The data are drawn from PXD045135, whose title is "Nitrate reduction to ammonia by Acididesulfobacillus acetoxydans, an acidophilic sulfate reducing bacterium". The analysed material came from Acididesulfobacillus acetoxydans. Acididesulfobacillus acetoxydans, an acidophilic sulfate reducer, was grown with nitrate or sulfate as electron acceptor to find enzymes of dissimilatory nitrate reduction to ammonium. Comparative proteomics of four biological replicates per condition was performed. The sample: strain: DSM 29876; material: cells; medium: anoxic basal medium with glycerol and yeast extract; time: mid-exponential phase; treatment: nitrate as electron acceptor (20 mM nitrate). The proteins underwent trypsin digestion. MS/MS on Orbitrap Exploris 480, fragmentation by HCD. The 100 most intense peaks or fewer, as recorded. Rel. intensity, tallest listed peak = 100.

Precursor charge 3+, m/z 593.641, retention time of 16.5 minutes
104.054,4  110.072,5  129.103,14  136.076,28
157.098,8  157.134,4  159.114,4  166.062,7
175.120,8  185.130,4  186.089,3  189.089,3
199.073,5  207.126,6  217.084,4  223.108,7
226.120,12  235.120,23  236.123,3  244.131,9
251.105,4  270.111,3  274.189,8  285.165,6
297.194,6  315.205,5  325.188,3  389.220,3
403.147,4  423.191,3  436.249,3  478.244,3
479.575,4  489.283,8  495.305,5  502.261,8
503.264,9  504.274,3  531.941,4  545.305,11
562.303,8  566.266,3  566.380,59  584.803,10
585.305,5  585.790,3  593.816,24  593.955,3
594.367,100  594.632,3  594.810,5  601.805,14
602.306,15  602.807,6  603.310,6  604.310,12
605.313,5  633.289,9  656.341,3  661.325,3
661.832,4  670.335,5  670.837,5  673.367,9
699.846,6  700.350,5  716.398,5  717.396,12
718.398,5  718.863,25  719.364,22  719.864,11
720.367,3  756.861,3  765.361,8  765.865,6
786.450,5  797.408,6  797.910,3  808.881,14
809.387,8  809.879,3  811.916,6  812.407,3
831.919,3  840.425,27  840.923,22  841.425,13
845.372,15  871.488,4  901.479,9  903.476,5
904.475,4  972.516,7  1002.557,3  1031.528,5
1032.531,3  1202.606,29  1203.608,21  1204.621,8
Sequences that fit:
1) VGSVPHPM(+15.99)EEKHFIR [99%]
Formula: C79H123N23O22S
Calculated monoisotopic mass: 1777.8934 Da
Bond coverage: 7 of 14
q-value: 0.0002
Protein: Desulfoferrodoxin (DEACI_0924, A0A8S0WEM5)
Protein positions: 64-78
Protein's organism: Acididesulfobacillus acetoxydans
Observed mass: 1777.901 Da
Stretches of unproven order: P7-I14
Peak identities: Imm-M at 104.05, Imm-H at 110.07, a2 at 129.10, b2 at 157.10, y1 at 175.12, b3-H2O at 226.12, b3 at 244.13, b4-H2O at 325.19, y9++ at 601.81, y9++ isotope at 602.31, y9++ 2nd isotope at 602.81, y9++ 3rd isotope at 603.31, y10-H2O++ at 661.33, y10-NH3++ at 661.83, y10++ at 670.34, y10++ isotope at 670.84, y11++ at 718.86, y11++ isotope at 719.36, y11++ 2nd isotope at 719.86, y11++ 3rd isotope at 720.37, y13++ at 811.92, y14-NH3++ at 831.92, y14++ at 840.43, y14++ isotope at 840.92, y14++ 2nd isotope at 841.43, y9 at 1202.61, y9 isotope at 1203.61, y9 2nd isotope at 1204.62
Likely co-fragmented peptide: YSMTEHQWIDGKER (3+, m/z 593.95): b2 at 251.11, y4 at 489.28, y5 at 604.31, y6 at 717.40, y7 at 903.48, y8 at 1031.53